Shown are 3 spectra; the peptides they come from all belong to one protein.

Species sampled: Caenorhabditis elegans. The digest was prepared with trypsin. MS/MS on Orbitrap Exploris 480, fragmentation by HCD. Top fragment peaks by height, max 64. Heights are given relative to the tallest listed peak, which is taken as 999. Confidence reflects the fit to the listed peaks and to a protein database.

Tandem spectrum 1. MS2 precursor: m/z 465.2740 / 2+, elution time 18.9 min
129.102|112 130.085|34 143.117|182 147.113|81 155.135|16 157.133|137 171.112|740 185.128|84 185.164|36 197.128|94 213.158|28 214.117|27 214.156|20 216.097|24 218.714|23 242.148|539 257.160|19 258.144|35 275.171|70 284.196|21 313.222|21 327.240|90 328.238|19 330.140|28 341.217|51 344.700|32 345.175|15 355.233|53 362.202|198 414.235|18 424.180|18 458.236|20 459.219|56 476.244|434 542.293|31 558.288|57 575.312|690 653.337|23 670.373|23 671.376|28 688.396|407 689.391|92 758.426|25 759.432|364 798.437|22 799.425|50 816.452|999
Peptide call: LGALVNSQK (almost certain, 99%)
Fragment ions:
129.102|112[y1-H2O] 130.085|34[y1-NH3] 143.117|182[a2] 147.113|81[y1] 155.135|16[n/a] 157.133|137[int(AL-CO)] 171.112|740[b2] 185.128|84[int(AL)] 185.164|36[int(LV-CO)] 197.128|94[n/a] 213.158|28[int(LV)] 214.117|27[int(VN)] 214.156|20[a3] 216.097|24[int(SQ)] 218.714|23[n/a] 242.148|539[b3] 257.160|19[y2-H2O] 258.144|35[y2-NH3] 275.171|70[y2] 284.196|21[int(ALV)] 313.222|21[n/a] 327.240|90[a4] 328.238|19[n/a] 330.140|28[int(NSQ)] 341.217|51[int(GALV)] 344.700|32[y6^2] 345.175|15[y3-NH3] 355.233|53[b4] 362.202|198[y3] 414.235|18[int(LVNS)] 424.180|18[n/a] 458.236|20[y4-H2O] 459.219|56[y4-NH3] 476.244|434[y4] 542.293|31[n/a] 558.288|57[y5-NH3] 575.312|690[y5] 653.337|23[n/a] 670.373|23[n/a] 671.376|28[y6-NH3] 688.396|407[y6] 689.391|92[n/a] 758.426|25[n/a] 759.432|364[y7] 798.437|22[y8-H2O] 799.425|50[y8-NH3] 816.452|999[y8]

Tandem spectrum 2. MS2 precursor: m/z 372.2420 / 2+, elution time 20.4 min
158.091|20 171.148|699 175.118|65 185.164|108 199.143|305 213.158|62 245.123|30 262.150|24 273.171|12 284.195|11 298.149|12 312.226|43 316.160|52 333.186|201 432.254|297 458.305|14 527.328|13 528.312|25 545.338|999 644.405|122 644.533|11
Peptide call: VVLVASR (almost certain, 99%)
Fragment ions:
158.091|20[y1-NH3] 171.148|699[a2] 175.118|65[y1] 185.164|108[int(VL-CO)] 199.143|305[b2] 213.158|62[int(VL)] 245.123|30[y2-NH3] 262.150|24[y2] 273.171|12[y5^2] 284.195|11[int(LVA)] 298.149|12[n/a] 312.226|43[b3] 316.160|52[y3-NH3] 333.186|201[y3] 432.254|297[y4] 458.305|14[n/a] 527.328|13[y5-H2O] 528.312|25[y5-NH3] 545.338|999[y5] 644.405|122[y6] 644.533|11[n/a]

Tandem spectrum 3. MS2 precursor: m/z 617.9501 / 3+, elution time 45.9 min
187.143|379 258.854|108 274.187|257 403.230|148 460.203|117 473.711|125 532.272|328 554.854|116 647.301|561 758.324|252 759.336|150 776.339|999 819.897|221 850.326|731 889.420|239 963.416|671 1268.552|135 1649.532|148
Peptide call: ADYHTFDILEDEEVR (almost certain, 99%)
Fragment ions:
187.143|379[n/a] 258.854|108[n/a] 274.187|257[y2] 403.230|148[y3] 460.203|117[n/a] 473.711|125[n/a] 532.272|328[y4] 554.854|116[n/a] 647.301|561[y5] 758.324|252[y6-H2O] 759.336|150[n/a] 776.339|999[y6] 819.897|221[n/a] 850.326|731[b7] 889.420|239[y7] 963.416|671[b8] 1268.552|135[n/a] 1649.532|148[n/a]

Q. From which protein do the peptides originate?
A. Glutaredoxin 3 (glrx-3, H2KZJ5).

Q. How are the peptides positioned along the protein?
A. VVLVASR (101-107), LGALVNSQK (139-147), ADYHTFDILEDEEVR (284-298).

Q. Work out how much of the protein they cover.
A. In residues: 31 of 345, or 9%.